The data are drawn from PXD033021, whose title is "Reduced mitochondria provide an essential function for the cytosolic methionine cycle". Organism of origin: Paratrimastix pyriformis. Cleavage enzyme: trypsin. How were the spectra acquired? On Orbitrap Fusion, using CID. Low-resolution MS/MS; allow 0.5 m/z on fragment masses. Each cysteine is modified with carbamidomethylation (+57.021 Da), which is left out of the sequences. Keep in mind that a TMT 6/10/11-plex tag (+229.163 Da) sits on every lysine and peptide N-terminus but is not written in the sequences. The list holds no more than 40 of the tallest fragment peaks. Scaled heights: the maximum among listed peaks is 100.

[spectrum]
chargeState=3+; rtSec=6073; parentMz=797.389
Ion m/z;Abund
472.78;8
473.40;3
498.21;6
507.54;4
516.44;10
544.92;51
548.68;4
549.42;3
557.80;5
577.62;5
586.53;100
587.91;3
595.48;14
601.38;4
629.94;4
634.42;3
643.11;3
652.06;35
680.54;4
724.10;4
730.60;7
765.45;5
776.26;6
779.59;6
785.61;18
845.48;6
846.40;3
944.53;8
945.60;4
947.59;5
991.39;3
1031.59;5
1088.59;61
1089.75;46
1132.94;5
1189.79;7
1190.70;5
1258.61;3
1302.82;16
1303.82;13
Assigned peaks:
y5: 776.26
y7: 991.39
y8: 1088.59
y8 2+: 544.92
y9 2+: 601.38
y10: 1258.61
y10 2+: 629.94
y11 2+: 680.54
y12 2+: 724.10
b3: 516.44
b5: 730.60
b6: 845.48
b7: 944.53
b7 2+: 472.78
b8: 1031.59
b10: 1189.79
b10 2+: 595.48
b11: 1302.82
b11 2+: 652.06
b10-H2O 2+: 586.53
b6 iso1: 846.40
b7 iso1: 945.60
y8 iso1: 1089.75
b10 iso1: 1190.70
b11 iso1: 1303.82
Candidates, best first:
* QTGTLDVSTGLPSQDYCYR	99%
PTMs: only the fixed ones
Bond coverage: 10 of 18
Protein match: Uncharacterized protein (PAPYR_8306, A0ABQ8UAZ4)
Organism: Paratrimastix pyriformis
Order not shown by the fragments: Q1-G3, T4-L5, S13-Q14, D15-R19